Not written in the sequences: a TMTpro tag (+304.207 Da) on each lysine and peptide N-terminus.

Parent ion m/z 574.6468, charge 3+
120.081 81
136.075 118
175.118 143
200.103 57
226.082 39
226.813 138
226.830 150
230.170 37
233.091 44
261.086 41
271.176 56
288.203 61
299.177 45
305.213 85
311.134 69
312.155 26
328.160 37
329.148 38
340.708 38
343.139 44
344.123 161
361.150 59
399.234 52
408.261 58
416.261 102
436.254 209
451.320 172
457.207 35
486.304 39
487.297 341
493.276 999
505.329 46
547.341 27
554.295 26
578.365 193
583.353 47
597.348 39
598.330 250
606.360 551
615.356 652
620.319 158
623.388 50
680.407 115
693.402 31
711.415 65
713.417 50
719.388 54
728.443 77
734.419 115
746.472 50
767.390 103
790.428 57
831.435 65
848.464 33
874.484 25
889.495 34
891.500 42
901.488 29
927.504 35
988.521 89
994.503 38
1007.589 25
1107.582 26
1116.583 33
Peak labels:
ion	m/z
y1	175.118
y2	288.203
y3	416.261
y4	487.297
y5	615.356
y6	728.443
y7	891.500
y8	988.521
y9	1116.583
b1	436.254
b2	493.276
b3	606.360
b4	734.419
b5	831.435
b6	994.503
b7	1107.582
y2-NH3	271.176
y3-NH3	399.234
y5-NH3	598.330
y6-NH3	711.415
y7-NH3	874.484
a1	408.261
a3	578.365
int. QA	200.103
int. QN[-17.0265]	226.082
int. N[-17.0265]Y-CO	233.091
int. N[-17.0265]Y	261.086
int. QAQ	328.160
Imm-Y	136.075
whole tag	305.213
Likeliest peptide: MGLQN[-17.0265]YLQAQIR
Chance of being right: 75%

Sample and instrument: Proteolysis was carried out with trypsin. Tandem mass spectra were obtained on Orbitrap Fusion Lumos.